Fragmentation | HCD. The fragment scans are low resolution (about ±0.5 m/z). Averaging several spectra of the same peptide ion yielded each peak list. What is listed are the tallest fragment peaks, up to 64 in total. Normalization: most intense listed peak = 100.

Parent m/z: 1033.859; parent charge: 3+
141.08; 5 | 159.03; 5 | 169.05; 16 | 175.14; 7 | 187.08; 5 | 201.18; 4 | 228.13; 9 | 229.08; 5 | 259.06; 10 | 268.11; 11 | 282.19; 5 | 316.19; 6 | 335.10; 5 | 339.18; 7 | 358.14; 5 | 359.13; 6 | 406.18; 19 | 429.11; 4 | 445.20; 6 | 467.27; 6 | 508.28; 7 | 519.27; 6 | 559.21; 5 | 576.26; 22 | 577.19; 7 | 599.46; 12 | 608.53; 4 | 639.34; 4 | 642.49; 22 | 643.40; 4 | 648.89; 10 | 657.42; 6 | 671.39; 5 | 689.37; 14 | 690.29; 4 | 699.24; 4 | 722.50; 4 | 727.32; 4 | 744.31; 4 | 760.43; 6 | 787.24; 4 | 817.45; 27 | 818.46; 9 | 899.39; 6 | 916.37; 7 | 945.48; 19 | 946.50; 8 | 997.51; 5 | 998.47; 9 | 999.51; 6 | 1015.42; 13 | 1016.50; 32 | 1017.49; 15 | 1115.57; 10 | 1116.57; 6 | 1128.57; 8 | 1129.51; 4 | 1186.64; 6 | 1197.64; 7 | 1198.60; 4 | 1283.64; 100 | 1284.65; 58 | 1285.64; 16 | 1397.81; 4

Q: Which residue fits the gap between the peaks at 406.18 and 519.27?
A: Measured gap 113.09 versus residue mass 113.08: a match to leucine or isoleucine (L/I).

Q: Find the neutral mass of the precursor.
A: Multiplying (m/z − 1.00728) by 3 gives a neutral mass of 3098.555 Da.

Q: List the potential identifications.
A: LNMAENATAVLSVEEMLPAVAQGAIGIAC[Carbamidomethyl]R (near certain, 99%)

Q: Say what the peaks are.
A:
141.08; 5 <none> | 159.03; 5 <none> | 169.05; 16 <none> | 175.14; 7 <y1> | 187.08; 5 <none> | 201.18; 4 <none> | 228.13; 9 <b2> | 229.08; 5 <none> | 259.06; 10 <none> | 268.11; 11 <none> | 282.19; 5 <none> | 316.19; 6 <none> | 335.10; 5 <y2> | 339.18; 7 <none> | 358.14; 5 <none> | 359.13; 6 <b3> | 406.18; 19 <y3> | 429.11; 4 <none> | 445.20; 6 <none> | 467.27; 6 <none> | 508.28; 7 <none> | 519.27; 6 <y4> | 559.21; 5 <none> | 576.26; 22 <y5> | 577.19; 7 <y5 13C> | 599.46; 12 <none> | 608.53; 4 <none> | 639.34; 4 <none> | 642.49; 22 <y13++> | 643.40; 4 <none> | 648.89; 10 <none> | 657.42; 6 <none> | 671.39; 5 <y6-H2O> | 689.37; 14 <y6> | 690.29; 4 <y6 13C> | 699.24; 4 <none> | 722.50; 4 <none> | 727.32; 4 <b7-NH3> | 744.31; 4 <b7> | 760.43; 6 <y7> | 787.24; 4 <none> | 817.45; 27 <y8> | 818.46; 9 <y8 13C> | 899.39; 6 <b9-NH3> | 916.37; 7 <b9> | 945.48; 19 <y9> | 946.50; 8 <y9 13C> | 997.51; 5 <b10-H2O> | 998.47; 9 <b10-NH3 or y10-H2O> | 999.51; 6 <none> | 1015.42; 13 <b10> | 1016.50; 32 <y10> | 1017.49; 15 <y10 13C> | 1115.57; 10 <y11> | 1116.57; 6 <y11 13C> | 1128.57; 8 <b11> | 1129.51; 4 <b11 13C> | 1186.64; 6 <y12> | 1197.64; 7 <none> | 1198.60; 4 <none> | 1283.64; 100 <y13> | 1284.65; 58 <y13 13C> | 1285.64; 16 <none> | 1397.81; 4 <none>

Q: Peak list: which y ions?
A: y1, y2, y3, y4, y5, y6, y7, y8, y9, y10, y11, y12 and y13.

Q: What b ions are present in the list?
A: b2, b3, b7, b9, b10 and b11.

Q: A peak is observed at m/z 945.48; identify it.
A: m/z 945.48 is assigned as y9, that is, the last 9 residues (QGAIGIACR), charge 1+.

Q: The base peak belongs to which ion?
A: Assignment for m/z 1283.64: y13, i.e. the last 13 residues (PAVAQGAIGIACR), charge 1+.